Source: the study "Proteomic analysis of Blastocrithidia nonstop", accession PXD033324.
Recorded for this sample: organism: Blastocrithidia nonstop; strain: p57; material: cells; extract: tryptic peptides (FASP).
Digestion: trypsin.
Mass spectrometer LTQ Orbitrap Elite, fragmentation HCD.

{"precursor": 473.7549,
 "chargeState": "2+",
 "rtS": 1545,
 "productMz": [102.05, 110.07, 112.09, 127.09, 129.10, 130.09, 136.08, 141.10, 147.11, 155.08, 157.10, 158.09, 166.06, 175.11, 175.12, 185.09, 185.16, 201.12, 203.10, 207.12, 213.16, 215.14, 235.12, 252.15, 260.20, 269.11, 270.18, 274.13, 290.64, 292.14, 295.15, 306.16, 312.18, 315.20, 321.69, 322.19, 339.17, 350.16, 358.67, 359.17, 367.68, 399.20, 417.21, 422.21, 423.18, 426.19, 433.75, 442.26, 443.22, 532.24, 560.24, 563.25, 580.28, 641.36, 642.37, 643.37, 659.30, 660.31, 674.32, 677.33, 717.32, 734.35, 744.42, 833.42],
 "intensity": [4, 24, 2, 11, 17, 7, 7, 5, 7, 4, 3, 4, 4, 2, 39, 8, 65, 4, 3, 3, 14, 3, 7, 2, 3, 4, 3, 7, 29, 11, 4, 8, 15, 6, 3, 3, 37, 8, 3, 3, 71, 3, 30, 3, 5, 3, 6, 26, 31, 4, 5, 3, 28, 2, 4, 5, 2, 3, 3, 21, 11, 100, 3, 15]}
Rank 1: LVGPHMHR, probability 0.99
PTMs: none
Chemical formula: C41H67N15O9S
Calculated monoisotopic mass: 945.4967 Da
Precursor mass error: -1.5 ppm
Share of listed intensity explained: 79%
Cleavages seen: 7 of 7
Precursor neutral mass: 945.495 Da
Annotation:
imm(H) 110.07
imm(R-NH3) 112.09
internal-GP-CO 127.09
internal-VG-CO 129.10
internal-GP 155.08
internal-VG 157.10
y1-NH3 158.09
y1 175.12
a2 185.16
internal-PH-CO 207.12
b2 213.16
internal-PH 235.12
internal-HM 269.11
b3 270.18
y4(2+) 290.64
internal-GPH 292.14
y2-NH3 295.15
y2 312.18
y5(2+) 339.17
y6-NH3(2+) 359.17
y6(2+) 367.68
y7(2+) 417.21
internal-GPHM 423.18
y3-NH3 426.19
y3 443.22
y4-NH3 563.25
y4 580.28
y5 677.33
y6-NH3 717.32
y6 734.35
y7 833.42